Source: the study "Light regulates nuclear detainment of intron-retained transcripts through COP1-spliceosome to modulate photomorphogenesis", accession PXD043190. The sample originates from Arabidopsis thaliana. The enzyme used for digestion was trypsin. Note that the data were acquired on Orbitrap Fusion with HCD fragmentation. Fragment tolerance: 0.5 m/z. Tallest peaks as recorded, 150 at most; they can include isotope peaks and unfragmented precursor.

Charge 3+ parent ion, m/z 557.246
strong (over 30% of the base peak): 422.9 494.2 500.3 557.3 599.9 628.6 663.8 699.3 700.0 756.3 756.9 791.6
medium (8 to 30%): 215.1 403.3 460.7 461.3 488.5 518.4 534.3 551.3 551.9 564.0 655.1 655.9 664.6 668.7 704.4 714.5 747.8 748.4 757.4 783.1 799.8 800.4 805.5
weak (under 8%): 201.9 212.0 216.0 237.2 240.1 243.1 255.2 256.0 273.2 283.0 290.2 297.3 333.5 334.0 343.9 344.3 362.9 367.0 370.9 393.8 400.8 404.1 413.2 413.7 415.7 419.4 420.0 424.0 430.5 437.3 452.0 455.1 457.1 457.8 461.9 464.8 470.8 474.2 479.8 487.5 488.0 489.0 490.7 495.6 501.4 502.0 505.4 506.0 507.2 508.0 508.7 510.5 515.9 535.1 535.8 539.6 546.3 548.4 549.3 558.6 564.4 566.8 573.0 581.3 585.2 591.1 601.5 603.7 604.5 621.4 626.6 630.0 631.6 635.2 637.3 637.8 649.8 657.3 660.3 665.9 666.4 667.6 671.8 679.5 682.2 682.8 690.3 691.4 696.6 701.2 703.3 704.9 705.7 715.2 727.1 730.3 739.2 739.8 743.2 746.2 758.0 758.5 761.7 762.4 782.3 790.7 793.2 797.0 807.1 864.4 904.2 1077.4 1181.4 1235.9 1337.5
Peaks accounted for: 290.2 y2 +DR, 403.3 y3 +L, 534.3 y4 +M, 805.5 y6 +RD, 460.7 y7++ +D, 518.4 y8++ +D, 599.9 y9++ +Y, 663.8 y10++ +Q, 699.3 y11++ +A, 756.3 y12++ +N, 799.8 y13++ +S, 635.2 b6, 748.4 b13++, 551.3 prec-H2O+++, 404.1 y3 isotope, 535.1 y4 isotope
ID: ASNAQYDDRDMLDR 99%
Modified residues: none
Molecular formula: C66H104N22O27S
Calculated mass: 1668.7162 Da
Matched intensity: 27%
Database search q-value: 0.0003
Observed mass: 1668.716 Da